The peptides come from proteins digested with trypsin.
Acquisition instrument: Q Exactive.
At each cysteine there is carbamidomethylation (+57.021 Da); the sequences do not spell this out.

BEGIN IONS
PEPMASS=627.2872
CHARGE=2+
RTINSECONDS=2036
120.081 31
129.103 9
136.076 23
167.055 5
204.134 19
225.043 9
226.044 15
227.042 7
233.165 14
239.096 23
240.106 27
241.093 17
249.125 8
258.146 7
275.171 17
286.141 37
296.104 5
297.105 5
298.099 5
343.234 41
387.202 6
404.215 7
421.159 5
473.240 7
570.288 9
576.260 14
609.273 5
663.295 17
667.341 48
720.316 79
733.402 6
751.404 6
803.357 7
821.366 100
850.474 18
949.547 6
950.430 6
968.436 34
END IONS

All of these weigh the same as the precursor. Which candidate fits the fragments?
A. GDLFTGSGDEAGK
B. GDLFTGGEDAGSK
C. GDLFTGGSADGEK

Option A, GDLFTGSGDEAGK.

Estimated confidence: 0.99
Fragment ions: {"204.13": "y2", "275.17": "y3", "404.22": "y4", "576.26": "y6", "663.30": "y7", "720.32": "y8", "821.37": "y9", "968.44": "y10", "286.14": "b3", "129.10": "y1-H2O", "803.36": "y9-H2O", "950.43": "y10-H2O", "258.15": "a3", "249.13": "internal FT", "120.08": "imm(F)"}